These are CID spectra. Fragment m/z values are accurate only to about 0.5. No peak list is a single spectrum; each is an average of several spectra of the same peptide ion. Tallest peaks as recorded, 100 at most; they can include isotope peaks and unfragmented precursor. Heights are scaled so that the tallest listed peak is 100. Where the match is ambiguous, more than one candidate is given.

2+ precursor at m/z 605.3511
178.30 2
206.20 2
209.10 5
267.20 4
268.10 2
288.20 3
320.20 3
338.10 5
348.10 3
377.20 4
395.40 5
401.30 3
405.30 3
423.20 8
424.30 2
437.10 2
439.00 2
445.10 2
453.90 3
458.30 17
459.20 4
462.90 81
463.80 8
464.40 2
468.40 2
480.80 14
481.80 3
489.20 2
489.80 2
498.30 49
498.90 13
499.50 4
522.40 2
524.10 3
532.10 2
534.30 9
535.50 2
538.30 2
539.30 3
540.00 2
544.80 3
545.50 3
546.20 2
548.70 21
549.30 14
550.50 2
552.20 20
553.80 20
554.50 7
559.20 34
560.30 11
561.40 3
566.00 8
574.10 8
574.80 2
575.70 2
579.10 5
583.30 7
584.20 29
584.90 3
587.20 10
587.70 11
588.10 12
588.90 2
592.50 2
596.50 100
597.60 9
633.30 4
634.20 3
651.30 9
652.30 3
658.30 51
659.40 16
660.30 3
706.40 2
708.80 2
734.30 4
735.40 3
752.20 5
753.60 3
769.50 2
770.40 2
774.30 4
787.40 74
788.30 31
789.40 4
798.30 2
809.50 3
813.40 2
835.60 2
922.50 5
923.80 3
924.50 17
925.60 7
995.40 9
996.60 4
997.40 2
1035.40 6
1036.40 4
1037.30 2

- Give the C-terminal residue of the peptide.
  R (arginine).

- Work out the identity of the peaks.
  288.20	y2
401.30	y3
423.20	b4
424.30	b4 isotope
458.30	y4
459.20	y4 isotope
462.90	y8++
498.30	y9++
534.30	b5-H2O
548.70	y10++
552.20	b5
559.20	y5
560.30	y5 isotope
596.50	prec-H2O++
633.30	b6-H2O
651.30	b6
652.30	b6 isotope
658.30	y6
659.40	y6 isotope
734.30	b7-H2O
787.40	y7
788.30	y7 isotope
809.50	b8
922.50	b9
924.50	y8
925.60	y8 isotope
995.40	y9
996.60	y9 isotope

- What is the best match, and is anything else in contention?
  LTAHEVTGLIR [high, 99%]

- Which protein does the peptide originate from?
  Anaerobic glycerol-3-phosphate dehydrogenase subunit A (glpA, P0A9C0), residues 169 to 179.

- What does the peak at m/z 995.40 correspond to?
  The ion observed at m/z 995.40 is y9. It represents the last 9 residues (AHEVTGLIR), charge 1+.

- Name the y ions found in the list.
  y2, y3, y4, y5, y6, y7, y8, y9 and y10.